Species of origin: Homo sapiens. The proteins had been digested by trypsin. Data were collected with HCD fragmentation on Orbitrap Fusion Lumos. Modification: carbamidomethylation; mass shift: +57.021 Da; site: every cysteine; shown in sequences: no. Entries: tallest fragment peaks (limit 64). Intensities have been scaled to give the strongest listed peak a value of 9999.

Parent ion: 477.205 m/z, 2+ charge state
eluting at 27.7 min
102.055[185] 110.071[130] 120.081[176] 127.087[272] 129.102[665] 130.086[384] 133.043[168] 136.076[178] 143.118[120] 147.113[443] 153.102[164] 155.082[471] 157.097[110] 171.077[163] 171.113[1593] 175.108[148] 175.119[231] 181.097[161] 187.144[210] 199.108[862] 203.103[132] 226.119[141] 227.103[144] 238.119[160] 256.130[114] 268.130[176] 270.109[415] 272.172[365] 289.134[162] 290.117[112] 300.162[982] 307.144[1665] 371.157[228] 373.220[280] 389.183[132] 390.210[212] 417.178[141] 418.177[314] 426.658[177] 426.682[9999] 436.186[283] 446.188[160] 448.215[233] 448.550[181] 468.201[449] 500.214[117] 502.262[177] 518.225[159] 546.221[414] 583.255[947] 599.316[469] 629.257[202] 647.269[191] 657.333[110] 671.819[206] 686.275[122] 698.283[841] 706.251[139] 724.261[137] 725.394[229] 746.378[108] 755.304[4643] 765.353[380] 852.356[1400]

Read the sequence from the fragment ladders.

Given a precursor m/z of 477.205 and a charge of 2+, the neutral mass equals 952.395 Da.

y ladder, read from the C-terminal end, beginning with water plus a proton (19.018):
y1 147.113: +128.095 = K
y2 307.144: +160.031 = C(+57.02)
y3 436.186: +129.042 = E
y4 583.255: +147.069 = F
y5 698.283: +115.028 = D
y6 755.304: +57.021 = G
y7 852.356: +97.052 = P
MH+ - last y ion: 101.05 = T

b ladder, starting at 1.007 for a proton, read from the N-terminus:
b2 199.108: +198.101 = a gap that fits P + T (order open)
b3 256.130: +57.022 = G
b4 371.157: +115.027 = D
b5 518.225: +147.068 = F
b6 647.269: +129.044 = E
Mass difference, last b ion to MH+ minus H2O: 288.12 = a gap that fits C(+57.02) + K (order open)

TPGDFECK matches; calculated mass 952.396 Da.

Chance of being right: 99%
Peak identities:
  102.055 imm. E
  120.081 imm. F
  127.087 int(PG-CO)
  129.102 y1-H2O
  130.086 y1-NH3
  133.043 imm. C(cam)
  147.113 y1
  155.082 int(PG)
  171.113 a2
  181.097 b2-H2O
  199.108 b2
  238.119 b3-H2O
  256.130 b3
  270.109 int(PGD)
  289.134 y2-H2O
  290.117 y2-NH3
  307.144 y2
  371.157 b4
  417.178 int(PGDF)
  418.177 y3-H2O
  426.682 y7++
  436.186 y3
  468.201 parent-H2O++
  500.214 b5-H2O
  518.225 b5
  546.221 int(PGDFE)
  583.255 y4
  629.257 b6-H2O
  647.269 b6
  698.283 y5
  706.251 int(PGDFEC)
  755.304 y6
  852.356 y7